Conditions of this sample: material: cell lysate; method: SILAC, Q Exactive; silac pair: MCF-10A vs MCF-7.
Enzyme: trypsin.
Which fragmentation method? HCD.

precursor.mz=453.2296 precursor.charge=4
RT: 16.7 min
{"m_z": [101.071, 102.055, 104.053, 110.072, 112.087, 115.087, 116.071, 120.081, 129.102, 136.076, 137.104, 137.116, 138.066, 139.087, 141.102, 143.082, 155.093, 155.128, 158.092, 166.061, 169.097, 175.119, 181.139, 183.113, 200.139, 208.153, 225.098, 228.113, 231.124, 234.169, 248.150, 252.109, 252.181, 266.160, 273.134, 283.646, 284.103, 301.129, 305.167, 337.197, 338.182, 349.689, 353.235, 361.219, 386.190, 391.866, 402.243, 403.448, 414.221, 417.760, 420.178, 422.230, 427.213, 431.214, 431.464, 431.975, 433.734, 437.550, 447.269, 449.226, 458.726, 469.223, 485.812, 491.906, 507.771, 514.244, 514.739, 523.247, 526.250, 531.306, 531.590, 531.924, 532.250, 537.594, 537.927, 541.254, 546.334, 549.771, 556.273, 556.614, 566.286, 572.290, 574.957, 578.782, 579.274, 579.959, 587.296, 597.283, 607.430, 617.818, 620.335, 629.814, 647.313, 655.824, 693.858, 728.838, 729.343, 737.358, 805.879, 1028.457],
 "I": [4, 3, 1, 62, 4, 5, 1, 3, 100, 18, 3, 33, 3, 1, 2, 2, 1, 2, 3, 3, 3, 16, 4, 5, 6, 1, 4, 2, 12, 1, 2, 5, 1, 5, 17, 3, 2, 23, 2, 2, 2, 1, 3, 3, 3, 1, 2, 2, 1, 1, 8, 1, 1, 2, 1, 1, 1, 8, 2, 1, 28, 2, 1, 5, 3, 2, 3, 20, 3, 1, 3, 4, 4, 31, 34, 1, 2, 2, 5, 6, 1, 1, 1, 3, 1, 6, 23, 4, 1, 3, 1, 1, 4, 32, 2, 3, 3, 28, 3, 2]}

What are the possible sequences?
AKHYHKEYRQMYR
Match confidence: secure

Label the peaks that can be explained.
immonium Q: 101.071
immonium E: 102.055
immonium M: 104.053
immonium H: 110.072
immonium R-NH3: 112.087
immonium Y: 136.076
y1-NH3: 158.092
y1: 175.119
b2-NH3: 183.113
b2: 200.139
KH internal: 266.160
HY-CO internal: 273.134
HY internal: 301.129
b3: 337.197
y2: 338.182
y8+++: 391.866
y11++++: 403.448
y9+++: 437.550
y6++: 458.726
y3: 469.223
y10+++: 491.906
y7-H2O++: 514.244
y7-NH3++: 514.739
y7++: 523.247
y11+++: 537.594
y11+++ isotope: 537.927
KHYH internal: 566.286
y8-NH3++: 578.782
y4-H2O: 579.274
y8++: 587.296
y4: 597.283
y9-NH3++: 647.313
y9++: 655.824
y10-NH3++: 728.838
y10-NH3++ isotope: 729.343
y10++: 737.358
y11++: 805.879
y7-NH3: 1028.457